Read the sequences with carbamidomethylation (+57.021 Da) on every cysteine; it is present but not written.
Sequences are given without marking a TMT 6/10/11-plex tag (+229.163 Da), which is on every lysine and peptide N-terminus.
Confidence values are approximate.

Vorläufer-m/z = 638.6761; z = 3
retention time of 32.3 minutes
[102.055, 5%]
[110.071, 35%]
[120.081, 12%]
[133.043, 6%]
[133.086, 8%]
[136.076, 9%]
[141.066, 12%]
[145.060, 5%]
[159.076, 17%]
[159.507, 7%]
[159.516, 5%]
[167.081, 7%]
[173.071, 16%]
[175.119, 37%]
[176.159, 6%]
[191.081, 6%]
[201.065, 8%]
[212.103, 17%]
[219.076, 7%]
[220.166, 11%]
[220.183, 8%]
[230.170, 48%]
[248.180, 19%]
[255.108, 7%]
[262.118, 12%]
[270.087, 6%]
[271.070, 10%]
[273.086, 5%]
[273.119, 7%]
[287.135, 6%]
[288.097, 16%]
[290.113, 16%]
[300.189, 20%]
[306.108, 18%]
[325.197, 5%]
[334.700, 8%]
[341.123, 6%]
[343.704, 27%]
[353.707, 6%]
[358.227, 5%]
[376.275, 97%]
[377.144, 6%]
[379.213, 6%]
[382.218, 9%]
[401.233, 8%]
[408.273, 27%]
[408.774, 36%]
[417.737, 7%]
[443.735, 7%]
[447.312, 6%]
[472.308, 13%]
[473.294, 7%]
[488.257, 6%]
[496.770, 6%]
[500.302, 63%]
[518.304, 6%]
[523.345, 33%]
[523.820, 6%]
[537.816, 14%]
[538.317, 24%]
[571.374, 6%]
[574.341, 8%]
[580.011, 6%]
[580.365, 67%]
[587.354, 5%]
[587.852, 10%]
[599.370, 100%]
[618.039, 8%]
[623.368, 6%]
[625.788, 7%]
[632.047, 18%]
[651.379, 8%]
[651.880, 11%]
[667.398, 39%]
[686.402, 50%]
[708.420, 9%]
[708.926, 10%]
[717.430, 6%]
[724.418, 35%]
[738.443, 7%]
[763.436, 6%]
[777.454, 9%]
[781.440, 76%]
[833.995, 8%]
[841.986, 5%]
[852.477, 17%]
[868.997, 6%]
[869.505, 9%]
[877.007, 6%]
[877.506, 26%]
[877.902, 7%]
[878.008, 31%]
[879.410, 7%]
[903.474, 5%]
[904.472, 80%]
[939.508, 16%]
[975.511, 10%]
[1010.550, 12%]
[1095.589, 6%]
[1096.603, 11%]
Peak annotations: {"imm(F)": 120.081, "internal AS-H2O": 141.066, "internal GS": 145.060, "internal AS": 159.076, "cleaved tag": 230.170, "internal W[Dioxidation]A-CO": 262.118, "internal SAGG": 273.119, "internal ASAG": 287.135, "internal SW[Dioxidation]-H2O": 288.097, "internal W[Dioxidation]A": 290.113, "internal SW[Dioxidation]": 306.108, "y4-H2O++": 325.197, "y5-H2O++": 353.707, "y1": 376.275, "internal SW[Dioxidation]A": 377.144, "y6-H2O++": 382.218, "b2": 401.233, "y7-H2O++": 417.737, "a3": 472.308, "y9-H2O++": 496.770, "b3": 500.302, "y2": 523.345, "a4": 571.374, "y3": 580.365, "b4": 599.370, "y4": 667.398, "b5": 686.402, "y5": 724.418, "y6-H2O": 763.436, "y6": 781.440, "y7": 852.477, "b6": 904.472, "y8": 939.508, "b7": 975.511, "y9": 1010.550}
Proposed peptide: GNVVSW[Dioxidation]ASAGGSGFK (fairly confident, 90%)
PTMs: dioxidation on W6; Molecular formula: C79[13C]8H134N20[15N]2O26; Mass error: +0.8 ppm; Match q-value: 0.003; Source protein: Small ribosomal subunit protein uS11 (rpsK, A0A6P1ZCP9); Residues: 39-53; Species: Oceanidesulfovibrio marinus; Measured neutral mass: 1913.006 Da

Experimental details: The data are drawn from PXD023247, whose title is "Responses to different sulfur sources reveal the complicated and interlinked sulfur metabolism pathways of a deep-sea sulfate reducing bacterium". The material is from Oceanidesulfovibrio marinus. Sample details: run type: fraction series; strain: CS1; material: cells. The protein sample was treated with trypsin for digestion. MS/MS on Q Exactive Plus, fragmentation by HCD.